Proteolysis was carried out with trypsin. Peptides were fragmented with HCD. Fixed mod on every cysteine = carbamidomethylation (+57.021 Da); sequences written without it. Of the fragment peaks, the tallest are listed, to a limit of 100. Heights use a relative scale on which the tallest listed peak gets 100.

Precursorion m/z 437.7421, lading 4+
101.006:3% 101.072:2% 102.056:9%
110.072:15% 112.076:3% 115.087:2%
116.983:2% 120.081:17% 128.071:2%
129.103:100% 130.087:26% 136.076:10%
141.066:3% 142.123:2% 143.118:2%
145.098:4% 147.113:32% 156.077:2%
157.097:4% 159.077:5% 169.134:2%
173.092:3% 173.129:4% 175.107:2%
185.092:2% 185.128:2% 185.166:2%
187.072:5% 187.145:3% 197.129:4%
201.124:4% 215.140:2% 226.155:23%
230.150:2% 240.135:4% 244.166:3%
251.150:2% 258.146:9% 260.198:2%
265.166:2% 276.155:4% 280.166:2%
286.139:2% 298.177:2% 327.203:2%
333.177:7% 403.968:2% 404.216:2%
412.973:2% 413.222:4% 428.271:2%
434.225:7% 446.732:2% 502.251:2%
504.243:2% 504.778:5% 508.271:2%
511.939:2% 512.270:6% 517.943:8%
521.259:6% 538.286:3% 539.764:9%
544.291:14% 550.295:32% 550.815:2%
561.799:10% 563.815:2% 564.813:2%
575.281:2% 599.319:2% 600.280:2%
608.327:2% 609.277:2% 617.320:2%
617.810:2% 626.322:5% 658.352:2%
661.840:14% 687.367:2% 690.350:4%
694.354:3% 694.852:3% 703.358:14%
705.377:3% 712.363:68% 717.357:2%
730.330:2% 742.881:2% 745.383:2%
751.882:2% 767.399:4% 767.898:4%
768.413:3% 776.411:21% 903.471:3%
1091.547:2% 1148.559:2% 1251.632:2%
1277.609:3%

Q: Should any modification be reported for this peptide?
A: None.

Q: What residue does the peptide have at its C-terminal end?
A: Lysine, i.e. K.

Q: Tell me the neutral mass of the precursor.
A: The m/z less the proton mass (1.00728), all multiplied by 4, is 1746.939 Da.

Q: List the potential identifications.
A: VPKTAENFRALSTGEK
Confidence in the match: 99%
Lower-ranked matches: -

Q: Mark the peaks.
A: 147.113 is y1 | 276.155 is y2 | 333.177 is y3 | 434.225 is y4 | 521.259 is y5 | 705.377 is y7 | 504.778 is y9 2+ | 561.799 is y10 2+ | 1251.632 is y11 | 626.322 is y11 2+ | 661.840 is y12 2+ | 712.363 is y13 2+ | 776.411 is y14 2+ | 517.943 is y14 3+ | 550.295 is y15 3+ | 412.973 is y15 4+ | 197.129 is b2 | 129.103 is y1-H2O | 130.087 is y1-NH3 | 258.146 is y2-H2O | 617.320 is y6-NH3 | 687.367 is y7-H2O | 617.810 is y11-NH3 2+ | 703.358 is y13-H2O 2+ | 767.399 is y14-H2O 2+ | 767.898 is y14-NH3 2+ | 169.134 is a2 | 141.066 is internal TG-H2O | 145.098 is internal TA-CO | 159.077 is internal TG | 173.092 is internal TA | 173.129 is internal LS-CO | 185.128 is internal AL | 187.072 is internal GE | 201.124 is internal LS | 226.155 is internal PK | 230.150 is internal KT | 327.203 is internal PKT | 102.056 is E immonium | 120.081 is F immonium | 413.222 is y15 4+ iso1